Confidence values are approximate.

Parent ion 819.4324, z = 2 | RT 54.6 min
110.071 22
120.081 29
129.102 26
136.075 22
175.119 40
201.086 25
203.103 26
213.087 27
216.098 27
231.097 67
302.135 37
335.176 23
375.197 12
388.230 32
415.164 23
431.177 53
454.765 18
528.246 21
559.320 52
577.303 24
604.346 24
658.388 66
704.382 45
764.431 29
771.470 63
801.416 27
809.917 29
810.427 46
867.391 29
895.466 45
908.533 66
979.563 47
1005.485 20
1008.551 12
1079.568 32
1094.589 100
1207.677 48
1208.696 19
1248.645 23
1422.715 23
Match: TEAEIDAHLVALAER (confidence 90%)
Elemental formula: C70H116N20O25; Bond coverage: 11 of 14; Protein: Proteasome subunit alpha type-6 (PSMA6, P60900); Position in protein: 231-245; Order taken from the database: T1-E2, A11-L12, A13-E14
Matched peaks:
- y10, 1094.589
- b2, 231.097
- y6, 658.388
- y8, 908.533
- y7, 771.470
- b4, 431.177
- y5, 559.320
- y11, 1207.677
- y9, 979.563
- precursor-H2O^2, 810.427
- y13^2, 704.382
- y1, 175.119
- b3, 302.135
- b8, 867.391
- b2-H2O, 213.087
- a2, 203.103
- int(EA), 201.086
- y11^2, 604.346
- imm(H), 110.071
- y8^2, 454.765
- y3, 375.197

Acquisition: The sample derives from Homo sapiens. Fragmentation used: HCD.